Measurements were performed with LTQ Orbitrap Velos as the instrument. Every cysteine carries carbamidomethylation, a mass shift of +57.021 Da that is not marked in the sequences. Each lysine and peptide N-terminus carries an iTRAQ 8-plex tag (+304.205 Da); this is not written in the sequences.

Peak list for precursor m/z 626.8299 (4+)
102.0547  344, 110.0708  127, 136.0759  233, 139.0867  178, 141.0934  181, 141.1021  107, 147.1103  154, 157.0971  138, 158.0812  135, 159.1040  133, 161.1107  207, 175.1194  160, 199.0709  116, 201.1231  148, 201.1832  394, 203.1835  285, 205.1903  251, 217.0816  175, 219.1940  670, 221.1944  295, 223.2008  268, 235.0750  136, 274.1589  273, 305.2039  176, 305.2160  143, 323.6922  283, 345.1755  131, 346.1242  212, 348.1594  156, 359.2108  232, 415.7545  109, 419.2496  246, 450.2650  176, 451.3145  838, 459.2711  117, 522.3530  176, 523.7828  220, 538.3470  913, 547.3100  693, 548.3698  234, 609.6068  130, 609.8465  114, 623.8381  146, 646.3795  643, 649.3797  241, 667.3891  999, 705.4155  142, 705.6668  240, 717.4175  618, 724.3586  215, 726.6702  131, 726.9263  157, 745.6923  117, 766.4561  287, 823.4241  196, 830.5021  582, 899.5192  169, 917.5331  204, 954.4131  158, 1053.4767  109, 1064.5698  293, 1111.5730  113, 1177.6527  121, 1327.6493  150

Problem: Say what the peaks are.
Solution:
m/z 102.0547: imm E
m/z 199.0709: int SE-H2O
m/z 201.1231: int LS
m/z 217.0816: int SE
m/z 235.0750: int SM(ox)
m/z 305.2160: tag ion
m/z 346.1242: int ESE
m/z 348.1594: int LSM(ox)
m/z 419.2496: b1
m/z 451.3145: y1
m/z 538.3470: y2
m/z 547.3100: b2
m/z 646.3795: b3
m/z 649.3797: y3-H2O
m/z 667.3891: y3
m/z 717.4175: b4
m/z 766.4561: y4
m/z 830.5021: b5
m/z 899.5192: b6-H2O
m/z 917.5331: b6
m/z 1064.5698: b7
m/z 1111.5730: y7
m/z 1177.6527: b8
m/z 1327.6493: y9

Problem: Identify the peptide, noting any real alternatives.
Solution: NQVALSM(ox)LSESEEVESK, 0.99

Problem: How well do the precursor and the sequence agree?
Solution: m/z (calc) = 626.8307; error = -1.3 ppm.

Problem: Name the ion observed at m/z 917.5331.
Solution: The peak at m/z 917.5331 is the ion b6, which here means the first 6 residues (NQVALS), charge 1+.